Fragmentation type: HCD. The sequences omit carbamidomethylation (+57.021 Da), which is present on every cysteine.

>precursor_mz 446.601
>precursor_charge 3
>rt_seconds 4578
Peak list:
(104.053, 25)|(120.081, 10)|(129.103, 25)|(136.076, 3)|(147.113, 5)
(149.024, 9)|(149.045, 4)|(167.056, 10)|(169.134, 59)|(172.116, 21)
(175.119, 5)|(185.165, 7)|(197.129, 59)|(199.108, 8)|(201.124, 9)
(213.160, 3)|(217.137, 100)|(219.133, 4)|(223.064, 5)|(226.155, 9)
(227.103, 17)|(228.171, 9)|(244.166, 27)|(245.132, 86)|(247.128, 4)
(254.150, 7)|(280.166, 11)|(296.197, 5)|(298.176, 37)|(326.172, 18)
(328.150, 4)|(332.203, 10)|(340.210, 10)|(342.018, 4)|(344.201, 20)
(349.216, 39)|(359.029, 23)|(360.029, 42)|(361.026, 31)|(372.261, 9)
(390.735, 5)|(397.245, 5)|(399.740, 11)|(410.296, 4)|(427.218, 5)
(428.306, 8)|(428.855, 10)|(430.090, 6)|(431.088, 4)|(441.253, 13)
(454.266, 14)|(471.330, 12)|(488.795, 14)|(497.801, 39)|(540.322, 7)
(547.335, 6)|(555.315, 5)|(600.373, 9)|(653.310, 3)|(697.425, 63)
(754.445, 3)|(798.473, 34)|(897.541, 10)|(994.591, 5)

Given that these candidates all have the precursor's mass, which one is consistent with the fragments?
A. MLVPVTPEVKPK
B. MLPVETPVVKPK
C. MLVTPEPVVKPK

MLVPVTPEVKPK, listed as A.

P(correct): 99%
Peak identities: 217.137 (a2) | 245.132 (b2) | 697.425 (y6) | 197.129 (internal VP) | 169.134 (internal VP-CO) | 497.801 (y9^2) | 349.216 (y6^2) | 298.176 (internal PVT) | 798.473 (y7) | 244.166 (y2) | 129.103 (y1-H2O) | 104.053 (imm. M) | 344.201 (b3) | 326.172 (internal PEV) | 227.103 (internal PE) | 488.795 (y9-H2O^2) | 454.266 (internal PEVK) | 441.253 (b4) | 471.330 (y4) | 399.740 (y7^2) | 280.166 (internal PVT-H2O) | 340.210 (y6-H2O^2) | 897.541 (y8) | 332.203 (y9^3) | 228.171 (internal VK) | 201.124 (internal VT) | 600.373 (y5) | 226.155 (y2-H2O) | 372.261 (y3) | 199.108 (internal TP) | 540.322 (b5) | 185.165 (internal LV-CO) | 547.335 (y10^2) | 994.591 (y9) | 427.218 (internal VTPE) | 296.197 (internal VPV) | 397.245 (internal VPVT) | 390.735 (y7-H2O^2) | 147.113 (y1) | 328.150 (internal TPE) | 213.160 (internal LV)